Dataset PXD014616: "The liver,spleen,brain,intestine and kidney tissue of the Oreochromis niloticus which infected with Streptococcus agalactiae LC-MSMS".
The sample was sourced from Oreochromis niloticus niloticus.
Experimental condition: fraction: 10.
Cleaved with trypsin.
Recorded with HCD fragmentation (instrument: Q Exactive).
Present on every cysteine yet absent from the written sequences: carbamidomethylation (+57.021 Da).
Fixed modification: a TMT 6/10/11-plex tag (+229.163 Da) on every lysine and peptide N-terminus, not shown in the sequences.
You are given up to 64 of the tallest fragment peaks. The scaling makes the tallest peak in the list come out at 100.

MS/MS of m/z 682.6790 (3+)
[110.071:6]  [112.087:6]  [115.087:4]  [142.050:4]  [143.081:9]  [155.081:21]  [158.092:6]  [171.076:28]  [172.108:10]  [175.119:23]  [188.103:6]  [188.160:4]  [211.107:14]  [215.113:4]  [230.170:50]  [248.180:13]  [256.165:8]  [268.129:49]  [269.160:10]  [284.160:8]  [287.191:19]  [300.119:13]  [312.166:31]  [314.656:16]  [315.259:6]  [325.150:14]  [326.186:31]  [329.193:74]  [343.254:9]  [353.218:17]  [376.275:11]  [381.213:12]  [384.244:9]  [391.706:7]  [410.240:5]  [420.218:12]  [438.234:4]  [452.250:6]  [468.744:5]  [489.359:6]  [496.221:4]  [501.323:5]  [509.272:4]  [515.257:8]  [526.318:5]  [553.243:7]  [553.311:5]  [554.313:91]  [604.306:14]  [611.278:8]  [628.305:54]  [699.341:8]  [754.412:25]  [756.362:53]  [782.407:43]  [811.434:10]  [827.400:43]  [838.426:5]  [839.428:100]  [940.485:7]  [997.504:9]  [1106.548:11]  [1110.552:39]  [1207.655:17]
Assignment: GPP[Oxidation]GPMGPP[Oxidation]GLAGAP[Oxidation]GEPGR (confidence 0.75)
Identified fragments: Imm-R-NH3 = 112.09; internal P[Oxidation]G-CO = 143.08; internal GP = 155.08; y(1)-NH3+ = 158.09; internal P[Oxidation]G = 171.08; y(1)+ = 175.12; internal PP[Oxidation] = 211.11; y(2)-NH3+ = 215.11; whole tag = 230.17; internal PP[Oxidation]G = 268.13; internal P[Oxidation]GL = 284.16; b(1)+ = 287.19; internal P[Oxidation]GE = 300.12; y(3)-NH3+ = 312.17; y(6)++ = 314.66; internal GPP[Oxidation]G = 325.15; y(3)+ = 329.19; internal PP[Oxidation]GL = 381.21; b(2)+ = 384.24; internal PP[Oxidation]GLA = 452.25; internal PP[Oxidation]GPM = 496.22; internal PP[Oxidation]GLAG = 509.27; y(5)+ = 515.26; a(4)+ = 526.32; internal PP[Oxidation]GPMG = 553.24; b(4)+ = 554.31; y(13)++ = 604.31; y(6)-NH3+ = 611.28; y(6)+ = 628.31; y(7)+ = 699.34; a(6)+ = 754.41; y(8)+ = 756.36; b(6)+ = 782.41; a(7)+ = 811.43; y(9)+ = 827.40; b(7)+ = 839.43; y(10)+ = 940.49; y(11)+ = 997.50; b(10)+ = 1106.55; y(12)+ = 1110.55